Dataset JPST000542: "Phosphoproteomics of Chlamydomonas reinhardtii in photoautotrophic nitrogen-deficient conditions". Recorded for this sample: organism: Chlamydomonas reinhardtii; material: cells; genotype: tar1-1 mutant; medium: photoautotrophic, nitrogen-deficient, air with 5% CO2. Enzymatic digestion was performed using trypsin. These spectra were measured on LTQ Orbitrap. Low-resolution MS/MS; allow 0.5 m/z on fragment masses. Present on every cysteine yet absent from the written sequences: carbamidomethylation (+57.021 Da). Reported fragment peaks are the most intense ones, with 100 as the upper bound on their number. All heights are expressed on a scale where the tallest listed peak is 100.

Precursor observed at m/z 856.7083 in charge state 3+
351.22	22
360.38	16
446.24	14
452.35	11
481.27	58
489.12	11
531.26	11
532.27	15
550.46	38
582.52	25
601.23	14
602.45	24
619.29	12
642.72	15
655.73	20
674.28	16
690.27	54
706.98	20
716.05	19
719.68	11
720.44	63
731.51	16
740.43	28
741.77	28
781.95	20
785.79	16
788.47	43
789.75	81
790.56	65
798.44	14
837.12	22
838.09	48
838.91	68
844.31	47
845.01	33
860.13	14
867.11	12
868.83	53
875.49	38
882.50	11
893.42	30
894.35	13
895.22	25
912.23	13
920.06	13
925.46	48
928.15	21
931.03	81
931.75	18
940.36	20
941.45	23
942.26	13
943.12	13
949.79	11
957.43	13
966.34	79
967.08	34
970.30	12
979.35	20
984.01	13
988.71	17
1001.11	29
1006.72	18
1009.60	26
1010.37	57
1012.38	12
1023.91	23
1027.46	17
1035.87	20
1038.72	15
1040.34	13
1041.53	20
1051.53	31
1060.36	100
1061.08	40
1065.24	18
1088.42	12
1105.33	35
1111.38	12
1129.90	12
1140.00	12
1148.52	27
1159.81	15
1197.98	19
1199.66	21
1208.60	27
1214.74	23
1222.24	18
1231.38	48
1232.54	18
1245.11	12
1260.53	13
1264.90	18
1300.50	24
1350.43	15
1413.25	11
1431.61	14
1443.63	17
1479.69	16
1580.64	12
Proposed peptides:
* [-17.0265]-QGS[+79.9663]ITSAEGDAAADAATLSGELENAR: favoured, 75%
* [-17.0265]-QGSIT[+79.9663]SAEGDAAADAATLSGELENAR: outside chance, 15%
* [-17.0265]-QGSITS[+79.9663]AEGDAAADAATLSGELENAR: outside chance, 10%
The fragments leave the site open.
Precursor neutral mass: 2567.103 Da
Peak annotations, assuming the first:
351.22,b4-98
360.38,y3
452.35,b5-98
489.12,y4
532.27,b5-18
550.46,b5
602.45,y5
619.29,b6-18
674.28,y13^2
690.27,b7-18
731.51,y6
740.43,b16^2
788.47,y7
798.44,b18-98^2
838.09,y17^2
875.49,y8
931.03,y19^2
966.34,y20^2
984.01,b21^2
988.71,y9
1010.37,y21^2
1060.36,y22^2
1105.33,b23^2
1148.52,b25-98^2
1479.69,b16
1580.64,b17